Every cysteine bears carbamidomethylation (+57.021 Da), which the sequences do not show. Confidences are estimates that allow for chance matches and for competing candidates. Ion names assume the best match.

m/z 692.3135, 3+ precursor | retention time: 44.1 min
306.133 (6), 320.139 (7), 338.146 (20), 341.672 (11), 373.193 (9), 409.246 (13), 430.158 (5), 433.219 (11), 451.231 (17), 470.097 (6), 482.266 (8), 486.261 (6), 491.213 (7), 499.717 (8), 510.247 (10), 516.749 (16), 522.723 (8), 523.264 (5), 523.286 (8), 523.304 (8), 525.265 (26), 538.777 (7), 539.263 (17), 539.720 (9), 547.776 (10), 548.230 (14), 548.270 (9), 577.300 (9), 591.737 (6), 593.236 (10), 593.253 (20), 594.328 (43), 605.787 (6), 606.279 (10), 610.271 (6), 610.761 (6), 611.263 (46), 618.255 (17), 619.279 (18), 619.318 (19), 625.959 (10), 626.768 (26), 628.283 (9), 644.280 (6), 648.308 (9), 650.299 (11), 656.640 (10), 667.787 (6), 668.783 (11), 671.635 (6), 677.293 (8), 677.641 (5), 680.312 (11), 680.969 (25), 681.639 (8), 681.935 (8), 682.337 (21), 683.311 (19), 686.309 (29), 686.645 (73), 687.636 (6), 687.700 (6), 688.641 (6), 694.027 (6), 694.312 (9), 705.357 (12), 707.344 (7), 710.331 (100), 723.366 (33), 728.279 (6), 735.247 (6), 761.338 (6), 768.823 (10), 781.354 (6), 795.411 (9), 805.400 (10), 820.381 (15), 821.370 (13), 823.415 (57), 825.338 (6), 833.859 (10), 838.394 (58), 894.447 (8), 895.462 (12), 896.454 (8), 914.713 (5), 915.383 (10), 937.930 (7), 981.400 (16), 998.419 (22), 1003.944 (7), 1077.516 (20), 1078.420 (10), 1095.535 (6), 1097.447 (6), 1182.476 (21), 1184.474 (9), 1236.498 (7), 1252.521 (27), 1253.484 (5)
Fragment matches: 306.133 b5^2+; 320.139 b3-H2O; 338.146 b3; 373.193 internal LCV; 409.246 y3; 430.158 internal DEAN; 433.219 b4-H2O; 451.231 b4; 499.717 y8^2+; 510.247 internal HLCV; 523.286 y4; 539.263 b10^2+; 548.230 y9-NH3^2+; 577.300 y5-NH3; 593.253 b5-H2O; 594.328 y5; 610.271 b11-H2O^2+; 610.761 b11-NH3^2+; 611.263 b5; 618.255 y11-NH3^2+; 619.279 b11^2+; 626.768 y11^2+; 667.787 b12-H2O^2+; 682.337 a6; 683.311 y12^2+; 686.309 parent-H2O^3+; 686.645 parent-NH3^3+; 705.357 y6-H2O; 710.331 b6; 723.366 y6; 805.400 b7-H2O; 820.381 y7-H2O; 821.370 y7-NH3; 823.415 b7; 825.338 b15-NH3^2+; 833.859 b15^2+; 838.394 y7; 894.447 b8; 915.383 b16^2+; 937.930 y16^2+; 981.400 y8-NH3; 998.419 y8; 1077.516 b10; 1252.521 y11
Candidates:
1) EAHLCVLAS[-18.0106]NCDEANYVK | fairly confident
Mods: dehydration on S9
Chemical formula: C87H135N25O30S2
Monoisotopic mass: 2073.9248 Da
Mass error: -3.0 ppm
Cleavages seen: 14 of 17
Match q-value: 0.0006

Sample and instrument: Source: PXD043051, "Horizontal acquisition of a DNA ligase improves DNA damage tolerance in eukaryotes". Organism of origin: Adineta vaga. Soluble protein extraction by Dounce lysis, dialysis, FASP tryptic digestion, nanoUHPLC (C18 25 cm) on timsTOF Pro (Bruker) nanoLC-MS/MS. Recorded for this sample: material: whole animal soluble protein extract. The enzyme used for digestion was trypsin. The measurements were made on timsTOF Pro.